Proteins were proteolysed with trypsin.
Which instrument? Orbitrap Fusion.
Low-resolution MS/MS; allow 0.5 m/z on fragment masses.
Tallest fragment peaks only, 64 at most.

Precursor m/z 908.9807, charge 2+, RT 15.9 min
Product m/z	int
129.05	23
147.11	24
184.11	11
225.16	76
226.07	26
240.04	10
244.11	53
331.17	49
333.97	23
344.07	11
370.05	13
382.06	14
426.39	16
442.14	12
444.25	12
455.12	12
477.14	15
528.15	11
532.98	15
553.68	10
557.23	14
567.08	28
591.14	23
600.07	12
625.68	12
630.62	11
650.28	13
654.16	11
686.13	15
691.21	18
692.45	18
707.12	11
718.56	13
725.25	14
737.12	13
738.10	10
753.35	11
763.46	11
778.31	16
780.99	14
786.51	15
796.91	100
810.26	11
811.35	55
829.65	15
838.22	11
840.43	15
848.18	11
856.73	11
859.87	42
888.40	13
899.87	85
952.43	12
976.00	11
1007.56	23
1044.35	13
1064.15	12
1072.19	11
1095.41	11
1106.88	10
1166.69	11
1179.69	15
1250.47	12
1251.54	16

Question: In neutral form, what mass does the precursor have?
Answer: Multiplying (m/z − 1.00728) by 2 gives a neutral mass of 1815.947 Da.

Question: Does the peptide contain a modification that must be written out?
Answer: Modifications to report: none.

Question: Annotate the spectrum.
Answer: 129.05 y1-H2O | 147.11 y1 | 225.16 b2 | 244.11 y2 | 331.17 y3 | 444.25 y4 | 557.23 y5 | 567.08 b6 | 753.35 y7 | 778.31 b8 | 796.91 y16 2+ | 840.43 y17 2+ | 899.87 precursor-H2O 2+ | 952.43 y9

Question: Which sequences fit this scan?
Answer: HSPGSTPNSQAPVLISPK [almost certain, 99%]

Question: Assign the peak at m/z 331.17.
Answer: m/z 331.17, ion y3, the last 3 residues (SPK), charge 1+.

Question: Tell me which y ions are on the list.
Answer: y1, y2, y3, y4, y5, y7, y9, y16 and y17.

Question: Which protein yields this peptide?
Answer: Hat-trick, isoform D (htk, Q9VWP5, Drosophila melanogaster), residues 2052 to 2069.

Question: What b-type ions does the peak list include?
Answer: b2, b6 and b8.